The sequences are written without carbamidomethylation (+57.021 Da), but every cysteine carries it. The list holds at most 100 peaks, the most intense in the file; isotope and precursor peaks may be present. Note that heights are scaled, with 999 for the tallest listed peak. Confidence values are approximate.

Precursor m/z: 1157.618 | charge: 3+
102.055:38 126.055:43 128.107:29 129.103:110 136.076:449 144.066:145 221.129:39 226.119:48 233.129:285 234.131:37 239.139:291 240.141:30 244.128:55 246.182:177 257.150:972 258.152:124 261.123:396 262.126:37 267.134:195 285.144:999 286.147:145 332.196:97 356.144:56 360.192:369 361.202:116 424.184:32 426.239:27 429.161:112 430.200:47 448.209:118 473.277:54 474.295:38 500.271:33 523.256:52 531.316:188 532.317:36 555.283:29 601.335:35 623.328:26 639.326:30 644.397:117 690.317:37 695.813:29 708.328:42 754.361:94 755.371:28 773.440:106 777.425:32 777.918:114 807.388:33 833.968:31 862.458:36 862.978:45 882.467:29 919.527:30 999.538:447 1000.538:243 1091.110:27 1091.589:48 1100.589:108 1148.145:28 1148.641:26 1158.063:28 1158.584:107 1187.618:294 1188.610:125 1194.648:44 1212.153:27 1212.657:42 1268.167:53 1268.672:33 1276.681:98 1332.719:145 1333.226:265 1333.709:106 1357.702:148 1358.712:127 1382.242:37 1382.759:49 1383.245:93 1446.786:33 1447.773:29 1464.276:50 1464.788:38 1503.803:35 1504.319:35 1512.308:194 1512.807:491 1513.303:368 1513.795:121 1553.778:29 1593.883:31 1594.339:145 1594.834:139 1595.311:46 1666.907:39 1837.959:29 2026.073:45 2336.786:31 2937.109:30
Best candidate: (ac)-EIYPYVIQELRPTLNELGISTPEELGLDKV
Reliability: probable, 85%
Formula: C158H252N36O51
Theoretical neutral mass: 3469.8232 Da
Bonds covered: 17 of 29
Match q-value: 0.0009
Protein's organism: Homo sapiens
Precursor neutral mass: 3469.832 Da
Order not shown by the fragments: E1-I2, P4-Y5, I7-Q8, E9-L10, P12-L17, G18-I19, P22-E23, K29-V30
Annotated peaks: 102.055 E immonium | 136.076 Y immonium | 144.066 a1 | 233.129 int. YP-28 | 234.131 int. YP-28 iso1 | 244.128 int. DK | 246.182 y2 | 257.150 a2 | 258.152 a2 iso1 | 261.123 int. YP | 262.126 int. YP iso1 | 267.134 b2-18 | 285.144 b2 | 286.147 b2 iso1 | 356.144 int. PEE | 360.192 int. PYV | 361.202 y3 | 424.184 int. YPY | 430.200 b3-18 | 448.209 b3 | 473.277 int. PYVI | 474.295 y4 | 500.271 y9^2 | 523.256 int. YPYV | 531.316 y5 | 532.317 y5 iso1 | 601.335 int. PYVIQ | 644.397 y6 | 690.317 b5-18 | 708.328 b5 | 773.440 y7 | 807.388 b6 | 999.538 y9 | 1000.538 y9 iso1 | 1091.110 y20^2 | 1100.589 y10 | 1187.618 y11 | 1212.153 y22^2 | 1212.657 y22^2 iso1 | 1276.681 b22-17^2 | 1332.719 y24^2 | 1333.226 y24^2 iso1 | 1357.702 y13 | 1358.712 y13 iso1 | 1382.242 y25^2 | 1446.786 b11 | 1503.803 y27-17^2 | 1512.308 y27^2 | 1512.807 y27^2 iso1 | 1513.303 y27^2 iso2 | 1513.795 y27^2 iso3

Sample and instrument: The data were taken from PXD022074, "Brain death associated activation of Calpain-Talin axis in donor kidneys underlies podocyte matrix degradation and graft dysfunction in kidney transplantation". Taxon: Homo sapiens. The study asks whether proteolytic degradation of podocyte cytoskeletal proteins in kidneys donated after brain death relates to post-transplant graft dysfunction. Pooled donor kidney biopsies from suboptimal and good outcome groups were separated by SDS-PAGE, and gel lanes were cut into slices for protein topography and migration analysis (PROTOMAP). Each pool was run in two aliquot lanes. The sample: run type: fraction series; material: kidney cortex biopsy, pooled; fraction: gel slice 23. Peptides were produced with trypsin as the protease. Spectra were acquired on Q Exactive HF.